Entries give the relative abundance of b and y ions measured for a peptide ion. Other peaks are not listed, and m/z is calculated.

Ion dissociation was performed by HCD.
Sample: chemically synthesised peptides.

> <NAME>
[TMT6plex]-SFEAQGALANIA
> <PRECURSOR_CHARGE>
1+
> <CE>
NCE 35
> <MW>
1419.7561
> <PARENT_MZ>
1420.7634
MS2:
593.313/100 [b3+]|849.430/80 [b6+]|920.468/77 [b7+]|664.350/52 [b4+]|792.409/51 [b5+]|1033.552/34 [b8+]|317.202/32 [b1+]|464.271/26 [b2+]
1104.589/16 [b9+]|1218.632/12 [b10+]

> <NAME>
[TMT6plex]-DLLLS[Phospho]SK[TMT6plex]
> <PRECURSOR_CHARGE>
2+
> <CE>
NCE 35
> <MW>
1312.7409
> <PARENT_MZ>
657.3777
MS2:
345.197/100 [b1+]|571.365/98 [b3+]|458.281/82 [b2+]|376.276/77 [y1+]|463.308/69 [y2+]|684.449/43 [b4+]|630.306/6 [y3+]

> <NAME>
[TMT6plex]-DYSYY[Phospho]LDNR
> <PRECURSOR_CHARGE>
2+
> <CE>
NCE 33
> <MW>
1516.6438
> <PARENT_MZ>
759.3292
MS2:
289.162/100 [y2+]|1229.496/33 [b7+]|345.197/21 [b1+]|175.119/13 [y1+]|758.356/13 [b4+]|508.260/10 [b2+]|1001.385/9 [b5+]|595.292/8 [b3+]
1173.461/8 [y8+]|1114.470/5 [b6+]|404.189/4 [y3+]|1010.398/4 [y7+]|1343.539/4 [b8+]|760.303/3 [y5+]|923.366/2 [y6+]|517.273/1 [y4+]

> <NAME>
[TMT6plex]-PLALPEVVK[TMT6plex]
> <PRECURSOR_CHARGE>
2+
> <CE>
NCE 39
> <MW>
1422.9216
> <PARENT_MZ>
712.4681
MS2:
376.276/100 [y1+]|511.344/79 [b3+]|800.508/65 [y5+]|624.428/50 [b4+]|440.307/29 [b2+]|475.344/16 [y2+]|913.592/13 [y6+]|574.413/11 [y3+]
850.524/8 [b6+]|984.629/6 [y7+]|1048.660/5 [b8+]|949.592/4 [b7+]

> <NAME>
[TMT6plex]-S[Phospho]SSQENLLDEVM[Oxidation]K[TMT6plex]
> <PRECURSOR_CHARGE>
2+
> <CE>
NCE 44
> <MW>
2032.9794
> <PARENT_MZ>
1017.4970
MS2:
376.276/100 [y1+]|397.169/26 [b1+]|828.334/7 [b5+]|942.377/7 [b6+]|523.311/6 [y2+]

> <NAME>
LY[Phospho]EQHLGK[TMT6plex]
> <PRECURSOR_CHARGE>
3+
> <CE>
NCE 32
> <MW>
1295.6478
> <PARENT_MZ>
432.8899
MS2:
433.297/100 [y2+]|592.289/38 [y7++]|546.381/33 [y3+]|342.224/14 [y4++]|357.121/10 [b2+]|376.276/7 [y1+]|614.222/6 [b4+]|751.281/6 [b5+]
376.144/5 [b5++]|486.164/5 [b3+]|683.440/5 [y4+]|406.253/2 [y5++]|470.774/2 [y6++]

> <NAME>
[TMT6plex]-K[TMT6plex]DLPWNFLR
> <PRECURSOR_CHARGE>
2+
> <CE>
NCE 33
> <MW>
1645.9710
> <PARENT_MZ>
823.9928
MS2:
702.455/100 [b2+]|945.531/89 [y7+]|175.119/47 [y1+]|680.395/29 [b7++]|606.861/27 [b6++]|832.446/26 [y6+]|736.937/24 [b8++]|587.428/16 [b1+]
1060.557/11 [y8+]|1472.867/10 [b8+]|288.203/7 [y2+]|1212.714/7 [b6+]|1359.782/5 [b7+]|435.271/4 [y3+]|549.314/4 [y4+]|549.839/4 [b5++]
456.800/3 [b4++]|1098.671/2 [b5+]

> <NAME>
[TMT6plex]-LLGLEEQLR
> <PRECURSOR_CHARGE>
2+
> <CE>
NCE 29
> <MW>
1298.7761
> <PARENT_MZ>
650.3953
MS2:
957.536/100 [y8+]|343.254/82 [b1+]|755.486/74 [b5+]|844.452/73 [y7+]|884.529/59 [b6+]|1012.588/56 [b7+]|175.119/53 [y1+]|456.338/52 [b2+]
545.304/50 [y4+]|416.262/42 [y3+]|1125.672/40 [b8+]|626.444/37 [b4+]|513.360/14 [b3+]|674.347/12 [y5+]|787.431/9 [y6+]|288.203/4 [y2+]

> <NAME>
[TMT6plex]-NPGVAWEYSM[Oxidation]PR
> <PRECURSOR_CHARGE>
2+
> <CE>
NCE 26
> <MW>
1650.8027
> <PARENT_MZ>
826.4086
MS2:
344.213/100 [b1+]|1308.604/51 [y11+]|597.356/17 [b4+]|983.515/17 [b7+]|668.393/14 [b5+]|669.302/13 [y5+]|1055.462/12 [y8+]|654.806/11 [y11++]
272.172/8 [y2+]|854.472/8 [b6+]|984.424/8 [y7+]|498.287/6 [b3+]|1380.646/6 [b10+]|1146.578/5 [b8+]|1233.610/5 [b9+]|441.266/3 [b2+]
1211.551/3 [y10+]|175.119/2 [y1+]|506.239/2 [y4+]|1154.530/2 [y9+]

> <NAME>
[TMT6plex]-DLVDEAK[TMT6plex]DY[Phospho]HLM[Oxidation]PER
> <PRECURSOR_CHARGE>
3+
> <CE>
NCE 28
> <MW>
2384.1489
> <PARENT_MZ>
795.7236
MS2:
672.874/100 [b8++]|857.397/74 [y11++]|672.377/71 [b4+]|401.214/63 [y3+]|175.119/45 [y1+]|992.978/44 [b12++]|792.876/40 [y10++]|1041.422/25 [y7+]
1106.026/25 [b14++]|801.419/23 [b5+]|345.197/19 [b1+]|919.461/16 [b11++]|862.918/12 [b10++]|1020.987/12 [y14++]|548.250/10 [y4+]|615.361/10 [b7++]
557.350/7 [b3+]|661.334/6 [y5+]